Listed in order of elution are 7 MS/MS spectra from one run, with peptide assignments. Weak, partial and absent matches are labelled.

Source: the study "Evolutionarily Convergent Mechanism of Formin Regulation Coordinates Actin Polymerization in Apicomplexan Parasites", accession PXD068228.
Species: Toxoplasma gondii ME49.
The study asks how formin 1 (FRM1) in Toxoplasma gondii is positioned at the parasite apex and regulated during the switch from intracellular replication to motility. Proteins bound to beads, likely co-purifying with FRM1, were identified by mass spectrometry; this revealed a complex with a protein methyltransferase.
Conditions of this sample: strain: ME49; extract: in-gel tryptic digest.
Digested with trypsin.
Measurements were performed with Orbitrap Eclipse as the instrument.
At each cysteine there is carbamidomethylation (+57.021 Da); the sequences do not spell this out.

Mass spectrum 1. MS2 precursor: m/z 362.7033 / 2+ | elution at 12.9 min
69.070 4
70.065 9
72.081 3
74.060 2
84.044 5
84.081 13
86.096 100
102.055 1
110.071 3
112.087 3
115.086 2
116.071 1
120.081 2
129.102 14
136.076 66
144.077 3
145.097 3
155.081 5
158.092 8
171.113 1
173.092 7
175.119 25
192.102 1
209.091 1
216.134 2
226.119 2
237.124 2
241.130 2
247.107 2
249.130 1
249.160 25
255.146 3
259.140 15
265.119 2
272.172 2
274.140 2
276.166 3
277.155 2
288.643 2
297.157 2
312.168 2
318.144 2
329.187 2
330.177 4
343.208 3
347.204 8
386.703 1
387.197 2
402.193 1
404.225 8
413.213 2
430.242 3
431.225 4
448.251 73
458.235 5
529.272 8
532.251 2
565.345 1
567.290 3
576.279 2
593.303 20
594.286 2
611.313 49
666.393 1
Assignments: -
Proposed peptide: unknown

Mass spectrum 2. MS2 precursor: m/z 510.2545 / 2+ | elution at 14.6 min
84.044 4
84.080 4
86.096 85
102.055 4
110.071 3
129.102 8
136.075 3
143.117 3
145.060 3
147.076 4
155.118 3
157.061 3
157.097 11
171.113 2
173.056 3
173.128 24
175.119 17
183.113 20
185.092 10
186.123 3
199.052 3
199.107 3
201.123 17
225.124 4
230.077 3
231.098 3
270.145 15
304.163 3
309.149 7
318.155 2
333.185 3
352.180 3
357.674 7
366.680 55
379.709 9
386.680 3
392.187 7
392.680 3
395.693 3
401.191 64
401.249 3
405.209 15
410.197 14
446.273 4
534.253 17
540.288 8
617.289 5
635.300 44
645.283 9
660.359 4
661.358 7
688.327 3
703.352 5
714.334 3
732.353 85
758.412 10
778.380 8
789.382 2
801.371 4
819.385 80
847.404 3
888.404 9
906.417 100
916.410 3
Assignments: 84.044 is imm. E-H2O; 86.096 is imm. L/I; 102.055 is imm. E; 173.128 is a2; 175.119 is y1; 183.113 is b2-H2O; 201.123 is b2; 270.145 is b3-H2O; 357.674 is y6-H2O^2+; 366.680 is y6^2+; 401.191 is y7-H2O^2+; 410.197 is y7^2+; 732.353 is y6; 801.371 is y7-H2O; 819.385 is y7; 888.404 is y8-H2O; 906.417 is y8
Proposed peptide: ISSEDAELR
Match confidence: 60%
Other contenders: another sequence or form (40%)

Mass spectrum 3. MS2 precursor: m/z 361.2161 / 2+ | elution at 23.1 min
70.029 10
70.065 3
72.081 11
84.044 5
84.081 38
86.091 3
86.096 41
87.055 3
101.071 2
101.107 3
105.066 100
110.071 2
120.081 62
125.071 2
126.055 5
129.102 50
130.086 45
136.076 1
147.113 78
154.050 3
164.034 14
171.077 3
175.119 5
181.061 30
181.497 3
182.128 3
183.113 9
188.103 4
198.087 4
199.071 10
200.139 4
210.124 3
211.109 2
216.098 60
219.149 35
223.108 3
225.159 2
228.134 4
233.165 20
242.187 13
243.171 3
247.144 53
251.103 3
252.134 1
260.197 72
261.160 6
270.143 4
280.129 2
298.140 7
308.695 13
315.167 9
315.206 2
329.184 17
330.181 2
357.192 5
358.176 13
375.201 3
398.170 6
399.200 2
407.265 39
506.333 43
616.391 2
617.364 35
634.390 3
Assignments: -
Proposed peptide: not identified

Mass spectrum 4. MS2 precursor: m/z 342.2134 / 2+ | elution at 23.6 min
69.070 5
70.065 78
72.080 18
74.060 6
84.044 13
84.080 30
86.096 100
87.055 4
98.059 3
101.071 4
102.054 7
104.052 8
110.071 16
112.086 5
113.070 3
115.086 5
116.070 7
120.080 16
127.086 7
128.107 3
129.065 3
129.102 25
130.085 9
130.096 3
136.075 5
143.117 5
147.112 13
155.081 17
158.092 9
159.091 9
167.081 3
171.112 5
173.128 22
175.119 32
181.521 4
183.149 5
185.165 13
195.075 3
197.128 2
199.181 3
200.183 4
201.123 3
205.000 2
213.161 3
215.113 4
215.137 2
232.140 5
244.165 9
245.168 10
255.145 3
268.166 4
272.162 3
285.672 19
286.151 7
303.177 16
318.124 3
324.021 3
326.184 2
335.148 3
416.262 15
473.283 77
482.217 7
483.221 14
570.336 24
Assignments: 70.065 is imm. P; 86.096 is imm. L/I; 101.071 is internal AG-CO; 112.086 is imm. R-NH3; 127.086 is internal PG-CO; 129.065 is internal AG; 143.117 is internal GI-CO; 155.081 is internal PG; 158.092 is y1-NH3; 171.112 is internal GI; 175.119 is y1; 183.149 is a2; 215.113 is y2-NH3; 232.140 is y2; 268.166 is b3; 285.672 is y6^2+; 286.151 is y3-NH3; 303.177 is y3; 416.262 is y4; 473.283 is y5; 570.336 is y6
Proposed peptide: IPGIAGR
Match confidence: 95%
Other contenders: nothing close

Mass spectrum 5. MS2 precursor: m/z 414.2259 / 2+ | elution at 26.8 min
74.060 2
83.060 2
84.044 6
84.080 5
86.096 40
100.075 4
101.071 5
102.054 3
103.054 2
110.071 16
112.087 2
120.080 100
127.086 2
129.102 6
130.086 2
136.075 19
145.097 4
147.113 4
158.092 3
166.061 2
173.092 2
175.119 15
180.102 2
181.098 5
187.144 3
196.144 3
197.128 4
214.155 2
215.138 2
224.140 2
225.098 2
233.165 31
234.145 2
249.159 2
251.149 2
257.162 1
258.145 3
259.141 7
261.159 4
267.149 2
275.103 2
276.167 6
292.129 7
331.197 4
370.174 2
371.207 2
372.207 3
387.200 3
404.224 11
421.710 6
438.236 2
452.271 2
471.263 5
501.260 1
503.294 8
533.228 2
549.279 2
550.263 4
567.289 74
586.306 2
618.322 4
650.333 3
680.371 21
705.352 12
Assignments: -
Proposed peptide: unknown

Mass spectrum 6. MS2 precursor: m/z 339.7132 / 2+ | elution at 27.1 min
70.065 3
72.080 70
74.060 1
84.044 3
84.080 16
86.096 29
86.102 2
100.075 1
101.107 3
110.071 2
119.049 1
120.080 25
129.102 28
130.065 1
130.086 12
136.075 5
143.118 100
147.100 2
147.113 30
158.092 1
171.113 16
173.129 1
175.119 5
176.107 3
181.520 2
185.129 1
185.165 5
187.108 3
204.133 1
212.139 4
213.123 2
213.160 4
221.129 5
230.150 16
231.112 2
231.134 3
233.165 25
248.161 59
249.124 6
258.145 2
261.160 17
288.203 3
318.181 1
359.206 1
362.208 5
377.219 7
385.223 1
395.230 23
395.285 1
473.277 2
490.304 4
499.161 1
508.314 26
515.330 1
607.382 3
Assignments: -
Proposed peptide: unidentified

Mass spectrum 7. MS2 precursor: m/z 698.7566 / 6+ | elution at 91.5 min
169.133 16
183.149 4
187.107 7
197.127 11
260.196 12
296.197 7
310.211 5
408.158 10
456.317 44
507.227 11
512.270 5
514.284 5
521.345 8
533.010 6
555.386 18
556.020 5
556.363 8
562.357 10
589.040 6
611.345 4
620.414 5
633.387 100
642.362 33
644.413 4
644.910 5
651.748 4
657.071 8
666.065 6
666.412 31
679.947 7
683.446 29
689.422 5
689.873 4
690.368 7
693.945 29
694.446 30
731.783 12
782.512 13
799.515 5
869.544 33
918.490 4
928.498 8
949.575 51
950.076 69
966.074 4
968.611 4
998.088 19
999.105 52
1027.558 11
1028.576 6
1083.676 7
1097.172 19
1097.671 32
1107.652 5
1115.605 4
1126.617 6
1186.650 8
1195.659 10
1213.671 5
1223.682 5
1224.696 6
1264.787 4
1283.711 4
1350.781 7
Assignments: -
Proposed peptide: none found